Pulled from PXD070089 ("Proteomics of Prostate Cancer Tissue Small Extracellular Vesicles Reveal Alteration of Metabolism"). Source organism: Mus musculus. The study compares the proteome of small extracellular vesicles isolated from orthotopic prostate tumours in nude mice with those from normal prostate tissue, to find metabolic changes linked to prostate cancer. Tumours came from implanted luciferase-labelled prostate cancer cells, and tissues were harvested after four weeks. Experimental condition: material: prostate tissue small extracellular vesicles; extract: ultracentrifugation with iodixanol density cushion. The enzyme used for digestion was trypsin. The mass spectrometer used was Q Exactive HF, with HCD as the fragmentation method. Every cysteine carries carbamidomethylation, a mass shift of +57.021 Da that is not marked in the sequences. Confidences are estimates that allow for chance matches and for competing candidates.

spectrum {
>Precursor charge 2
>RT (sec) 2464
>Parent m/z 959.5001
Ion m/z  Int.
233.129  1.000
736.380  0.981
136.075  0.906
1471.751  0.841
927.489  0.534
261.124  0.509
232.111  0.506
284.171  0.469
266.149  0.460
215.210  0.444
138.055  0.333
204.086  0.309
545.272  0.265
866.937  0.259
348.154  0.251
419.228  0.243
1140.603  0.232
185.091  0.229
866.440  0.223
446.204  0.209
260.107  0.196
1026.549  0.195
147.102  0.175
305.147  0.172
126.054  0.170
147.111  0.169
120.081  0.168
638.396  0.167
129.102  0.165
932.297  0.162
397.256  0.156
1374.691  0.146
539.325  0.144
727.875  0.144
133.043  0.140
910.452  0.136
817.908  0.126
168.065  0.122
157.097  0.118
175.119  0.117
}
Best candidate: VSPYPSFNVSSDVAALHK
ID confidence: 0.90
Modified residues: none
Molecular formula: C87H132N22O27
Monoisotopic mass: 1916.9632 Da
Precursor error: +11.7 ppm
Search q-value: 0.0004
From protein: Annexin A1 (Anxa1, P10107)
Observed mass: 1916.986 Da
Specificity: one end was not made by the enzyme
Identified fragments:
ion	m/z
y1	147.11
y2	284.17
y3	397.26
y5	539.33
y6	638.40
y9	927.49
y10	1026.55
y11	1140.60
y13	1374.69
y14	1471.75
y14 2+	736.38
y15 2+	817.91
y16 2+	866.44
y1-H2O	129.10
y9-NH3	910.45
y14-NH3 2+	727.88
b3-H2O	266.15
int. SP-CO	157.10
int. SP	185.09
int. PY-CO	233.13
int. PY	261.12
int. SPY	348.15
int. PSFN	446.20
int. PSFNV	545.27
imm. F	120.08
imm. Y	136.08
y16 2+ M+1	866.94